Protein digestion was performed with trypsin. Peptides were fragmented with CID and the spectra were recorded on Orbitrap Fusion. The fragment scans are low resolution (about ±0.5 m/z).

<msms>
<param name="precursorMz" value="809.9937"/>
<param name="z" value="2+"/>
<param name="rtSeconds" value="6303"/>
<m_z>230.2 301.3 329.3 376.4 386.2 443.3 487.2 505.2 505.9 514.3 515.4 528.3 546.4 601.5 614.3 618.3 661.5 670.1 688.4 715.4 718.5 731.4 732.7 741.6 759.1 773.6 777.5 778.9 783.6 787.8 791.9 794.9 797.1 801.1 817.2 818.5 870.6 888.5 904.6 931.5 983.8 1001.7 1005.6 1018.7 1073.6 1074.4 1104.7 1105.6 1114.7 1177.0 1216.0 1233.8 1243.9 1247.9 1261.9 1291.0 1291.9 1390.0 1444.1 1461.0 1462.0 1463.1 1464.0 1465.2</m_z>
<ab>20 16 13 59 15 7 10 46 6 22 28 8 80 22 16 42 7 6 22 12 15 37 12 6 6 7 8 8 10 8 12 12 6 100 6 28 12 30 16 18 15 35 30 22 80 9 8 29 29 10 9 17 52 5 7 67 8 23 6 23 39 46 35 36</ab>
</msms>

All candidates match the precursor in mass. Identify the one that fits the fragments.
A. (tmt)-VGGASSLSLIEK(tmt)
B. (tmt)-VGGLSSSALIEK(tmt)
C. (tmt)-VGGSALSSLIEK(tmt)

Option: A; peptide: (tmt)-VGGASSLSLIEK(tmt).

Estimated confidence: very high
Assigned peaks: [(801.1, "precursor-H2O++"), (1291.0, "y11"), (376.4, "y1"), (1243.9, "b11"), (505.2, "y2"), (618.3, "y3"), (731.4, "y4"), (1001.7, "b9"), (888.5, "b8"), (1114.7, "b10"), (1105.6, "y8"), (818.5, "y5"), (688.4, "b6"), (1018.7, "y7"), (514.3, "b4"), (601.5, "b5"), (931.5, "y6"), (1233.8, "y10"), (301.3, "a1"), (386.2, "b2"), (329.3, "b1"), (870.6, "b8-H2O"), (783.6, "b7-H2O"), (1291.9, "y11 13C"), (773.6, "a7"), (443.3, "b3")]